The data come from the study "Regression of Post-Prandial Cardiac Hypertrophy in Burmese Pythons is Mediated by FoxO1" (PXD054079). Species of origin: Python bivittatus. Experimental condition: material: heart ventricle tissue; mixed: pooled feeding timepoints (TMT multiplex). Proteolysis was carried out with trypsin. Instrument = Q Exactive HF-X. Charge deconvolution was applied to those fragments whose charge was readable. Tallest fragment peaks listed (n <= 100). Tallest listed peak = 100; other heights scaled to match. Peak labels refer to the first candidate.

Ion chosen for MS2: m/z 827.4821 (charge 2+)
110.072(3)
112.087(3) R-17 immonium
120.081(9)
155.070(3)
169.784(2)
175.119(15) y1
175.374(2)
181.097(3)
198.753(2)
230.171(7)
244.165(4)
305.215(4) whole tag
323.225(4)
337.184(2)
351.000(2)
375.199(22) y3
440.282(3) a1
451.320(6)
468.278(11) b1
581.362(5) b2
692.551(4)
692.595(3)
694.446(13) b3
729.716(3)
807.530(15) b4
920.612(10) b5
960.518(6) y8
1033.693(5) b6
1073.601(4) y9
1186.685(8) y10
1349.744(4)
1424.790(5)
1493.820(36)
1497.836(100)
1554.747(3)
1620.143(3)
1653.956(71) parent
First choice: (+304.21)-YLLLILMDAER, probability 0.99
Modified residues: a TMTpro tag on the N-terminus
Elemental formula: C70[13C]7H129N15[15N]2O20S
Precursor error: +0.0 ppm
Matched intensity: 48%
Cleavages seen: 8 of 10
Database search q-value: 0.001
Protein match: Signal recognition particle subunit SRP68 (SRP68, A0A9F2R447)
Location: 120-130
Observed mass: 1652.950 Da